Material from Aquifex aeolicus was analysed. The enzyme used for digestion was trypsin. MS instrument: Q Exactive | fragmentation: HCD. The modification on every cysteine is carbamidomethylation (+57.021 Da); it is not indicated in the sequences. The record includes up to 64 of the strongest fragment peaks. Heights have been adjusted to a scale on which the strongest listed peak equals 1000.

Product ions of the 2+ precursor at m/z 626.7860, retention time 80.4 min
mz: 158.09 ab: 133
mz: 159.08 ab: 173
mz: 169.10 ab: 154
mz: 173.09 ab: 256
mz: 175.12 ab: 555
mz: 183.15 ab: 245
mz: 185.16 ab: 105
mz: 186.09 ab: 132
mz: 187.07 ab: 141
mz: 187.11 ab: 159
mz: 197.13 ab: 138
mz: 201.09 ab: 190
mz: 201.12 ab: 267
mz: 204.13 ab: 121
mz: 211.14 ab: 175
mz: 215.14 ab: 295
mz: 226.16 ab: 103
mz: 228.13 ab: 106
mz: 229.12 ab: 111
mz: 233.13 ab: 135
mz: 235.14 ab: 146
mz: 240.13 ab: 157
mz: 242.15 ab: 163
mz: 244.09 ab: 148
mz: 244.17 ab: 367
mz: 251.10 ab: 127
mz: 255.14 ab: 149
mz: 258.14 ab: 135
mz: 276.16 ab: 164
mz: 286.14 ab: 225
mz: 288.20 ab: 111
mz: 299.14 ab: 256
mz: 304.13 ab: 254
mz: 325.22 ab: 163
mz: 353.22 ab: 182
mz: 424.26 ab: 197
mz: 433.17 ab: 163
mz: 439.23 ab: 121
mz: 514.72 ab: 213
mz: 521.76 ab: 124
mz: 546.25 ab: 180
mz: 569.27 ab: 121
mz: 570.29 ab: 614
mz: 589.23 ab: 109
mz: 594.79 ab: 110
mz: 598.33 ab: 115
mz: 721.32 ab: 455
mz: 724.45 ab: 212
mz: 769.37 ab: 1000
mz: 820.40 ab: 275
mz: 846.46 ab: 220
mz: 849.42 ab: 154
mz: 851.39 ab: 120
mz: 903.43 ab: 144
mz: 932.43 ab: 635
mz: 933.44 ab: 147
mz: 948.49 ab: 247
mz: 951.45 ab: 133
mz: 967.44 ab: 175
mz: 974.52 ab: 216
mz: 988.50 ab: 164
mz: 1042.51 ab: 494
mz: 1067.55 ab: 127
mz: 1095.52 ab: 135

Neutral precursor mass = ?
M = (m/z − 1.00728) × 2 = 1251.557 Da.

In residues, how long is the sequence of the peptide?
Its length is 11 residues.

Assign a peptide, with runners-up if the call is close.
{"DGIM(+15.99)VGCETVR": "almost certain"}

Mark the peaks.
| m/z | ion |
|---|---|
| 175.12 | y1 |
| 721.32 | y6 |
| 820.40 | y7 |
| 286.14 | b3 |
| 967.44 | y8 |
| 433.17 | b4 |
| 903.43 | y8-CH4SO |
| 258.14 | a3 |
| 158.09 | y1-NH3 |
| 569.27 | y10++ |